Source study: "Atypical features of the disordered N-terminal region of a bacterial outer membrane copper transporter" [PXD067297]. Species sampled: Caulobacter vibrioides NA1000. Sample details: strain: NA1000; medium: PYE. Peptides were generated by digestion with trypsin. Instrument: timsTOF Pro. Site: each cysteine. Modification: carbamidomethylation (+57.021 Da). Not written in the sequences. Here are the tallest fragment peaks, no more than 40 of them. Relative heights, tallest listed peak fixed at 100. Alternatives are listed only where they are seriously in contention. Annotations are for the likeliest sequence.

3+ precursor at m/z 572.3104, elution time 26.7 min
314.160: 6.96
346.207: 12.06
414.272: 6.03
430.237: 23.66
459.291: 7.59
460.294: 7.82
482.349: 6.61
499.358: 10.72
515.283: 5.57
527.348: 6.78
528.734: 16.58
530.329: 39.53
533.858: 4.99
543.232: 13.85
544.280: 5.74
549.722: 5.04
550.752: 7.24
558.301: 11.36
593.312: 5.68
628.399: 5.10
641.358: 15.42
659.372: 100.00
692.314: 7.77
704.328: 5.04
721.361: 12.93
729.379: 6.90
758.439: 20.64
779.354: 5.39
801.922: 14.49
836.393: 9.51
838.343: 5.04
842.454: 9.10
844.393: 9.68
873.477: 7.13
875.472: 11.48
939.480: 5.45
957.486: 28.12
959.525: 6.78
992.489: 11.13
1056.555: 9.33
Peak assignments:
- y3, 346.207
- b4, 414.272
- y4, 459.291
- a5, 499.358
- b5, 527.348
- y5, 530.329
- y6-H2O, 641.358
- y6, 659.372
- y7, 758.439
- b8, 842.454
- b9-H2O, 939.480
- b9, 957.486
- b10, 1056.555
Putative IDs:
1. LKTALEGEDVEAIQAK - 99%
PTMs: none; Precursor error: -3.2 ppm; Explained intensity: 53%; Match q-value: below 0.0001; Protein match: Chaperone protein DnaK (dnaK, P20442); Protein positions: 567-582